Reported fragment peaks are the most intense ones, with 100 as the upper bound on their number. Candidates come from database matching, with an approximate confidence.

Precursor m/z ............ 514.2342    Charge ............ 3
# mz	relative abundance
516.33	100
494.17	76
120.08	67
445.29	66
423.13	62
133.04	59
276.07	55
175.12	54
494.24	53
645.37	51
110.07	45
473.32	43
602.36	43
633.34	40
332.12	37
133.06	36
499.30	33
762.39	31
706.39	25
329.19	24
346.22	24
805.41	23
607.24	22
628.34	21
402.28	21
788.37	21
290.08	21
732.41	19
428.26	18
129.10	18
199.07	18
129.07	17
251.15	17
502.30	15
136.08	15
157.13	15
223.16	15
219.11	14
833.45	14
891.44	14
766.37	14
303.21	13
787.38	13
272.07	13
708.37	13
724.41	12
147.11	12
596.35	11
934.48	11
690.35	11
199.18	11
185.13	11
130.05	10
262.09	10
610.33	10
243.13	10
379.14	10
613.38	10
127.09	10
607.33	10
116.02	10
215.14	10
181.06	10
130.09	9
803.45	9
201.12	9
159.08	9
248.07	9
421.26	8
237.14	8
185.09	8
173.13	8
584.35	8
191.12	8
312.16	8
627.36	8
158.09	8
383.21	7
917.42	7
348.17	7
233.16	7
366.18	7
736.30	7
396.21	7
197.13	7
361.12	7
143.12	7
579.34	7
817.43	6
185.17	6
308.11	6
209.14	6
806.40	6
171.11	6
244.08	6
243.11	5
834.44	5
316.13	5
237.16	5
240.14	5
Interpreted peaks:
175.12 y(1)+
303.21 y(2)+
402.28 y(3)+
473.32 y(4)+
237.16 y(4)++
645.37 y(5)+
805.41 y(6)+
276.07 b(2)+
423.13 b(3)+
494.17 b(4)+
736.30 b(6)+
158.09 y(1)-NH3+
627.36 y(5)-H2O+
628.34 y(5)-NH3+
788.37 y(6)-NH3+
917.42 y(7)-NH3+
248.07 a(2)+
379.14 int(C(cam)FA)
120.08 imm(F)
133.04 imm(C(cam))
Rank 1: DC(cam)FALEC(cam)D(cam)AVKR (fairly high)
Molecular formula: C63H101N19O22S2
Calculated monoisotopic mass: 1539.6810 Da
Precursor error: -0.1 ppm
Intensity explained: 33%
Bonds covered: 9 of 11
Source protein: Phosphoenolpyruvate synthase (ppsA, A0A144BWG5)
Position in protein: 620-631
Organism: Enterobacter cloacae
Precursor neutral mass: 1539.681 Da
Order taken from the database: D1-C2, L5-E6

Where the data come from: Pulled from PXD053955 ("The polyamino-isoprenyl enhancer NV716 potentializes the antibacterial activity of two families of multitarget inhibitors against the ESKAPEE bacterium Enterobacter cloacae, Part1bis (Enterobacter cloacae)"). Taxonomy: Enterobacter cloacae. Experimental condition: strain: ATCC 23355; material: cell lysate; extract: streptavidin enrichment of click-labelled proteins. The protein sample was treated with trypsin for digestion. Spectra were acquired on Q Exactive Plus. Where isotope peaks gave a fragment's charge, it was converted to its singly charged m/z.